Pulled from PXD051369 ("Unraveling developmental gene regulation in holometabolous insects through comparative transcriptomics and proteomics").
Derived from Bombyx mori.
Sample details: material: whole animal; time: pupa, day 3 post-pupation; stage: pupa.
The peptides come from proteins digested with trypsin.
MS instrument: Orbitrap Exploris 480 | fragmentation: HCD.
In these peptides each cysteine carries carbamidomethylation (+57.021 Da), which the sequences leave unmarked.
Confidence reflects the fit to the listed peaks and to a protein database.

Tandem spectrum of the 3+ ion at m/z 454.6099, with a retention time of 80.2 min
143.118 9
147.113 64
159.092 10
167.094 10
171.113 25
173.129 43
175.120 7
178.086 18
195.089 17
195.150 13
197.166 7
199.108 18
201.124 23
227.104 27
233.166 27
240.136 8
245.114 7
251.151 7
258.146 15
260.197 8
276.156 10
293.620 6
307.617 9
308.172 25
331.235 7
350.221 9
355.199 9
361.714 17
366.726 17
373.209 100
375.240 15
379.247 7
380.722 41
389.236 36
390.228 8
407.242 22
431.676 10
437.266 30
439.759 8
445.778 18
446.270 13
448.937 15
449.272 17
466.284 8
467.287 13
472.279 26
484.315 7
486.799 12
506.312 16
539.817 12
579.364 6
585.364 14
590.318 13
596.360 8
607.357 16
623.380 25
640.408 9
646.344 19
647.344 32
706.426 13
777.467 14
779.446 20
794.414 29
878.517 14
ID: [+42.0106]-KLSIVGHLVPEK (90%)
Calculated mass: 1360.8078 Da; Bond coverage: 10 of 11; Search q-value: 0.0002; Measured neutral mass: 1360.808 Da; Order not fixed by the main ion series: S3-I4
Matched peaks: 143.118 is a1; 147.113 is y1; 167.094 is int GH-CO; 171.113 is b1; 173.129 is int LS-CO; 195.089 is int GH; 199.108 is int PE-CO; 201.124 is int LS; 227.104 is int PE; 251.151 is int HL; 258.146 is y2-H2O; 276.156 is y2; 308.172 is int GHL; 350.221 is int HLV; 355.199 is y3-H2O; 361.714 is y6^2+; 373.209 is y3; 380.722 is b7-NH3^2+; 389.236 is b7^2+; 390.228 is y7^2+; 407.242 is int IVGH; 437.266 is b8-NH3^2+; 439.759 is y8^2+; 445.778 is b8^2+; 448.937 is precursor-NH3^3+; 449.272 is precursor-NH3^3+ isotope; 467.287 is b4-NH3; 472.279 is y4; 484.315 is b4; 486.799 is b9-NH3^2+; 539.817 is y10^2+; 585.364 is y5; 596.360 is y11^2+; 623.380 is b6-NH3; 640.408 is b6; 777.467 is b7; 779.446 is y7; 878.517 is y8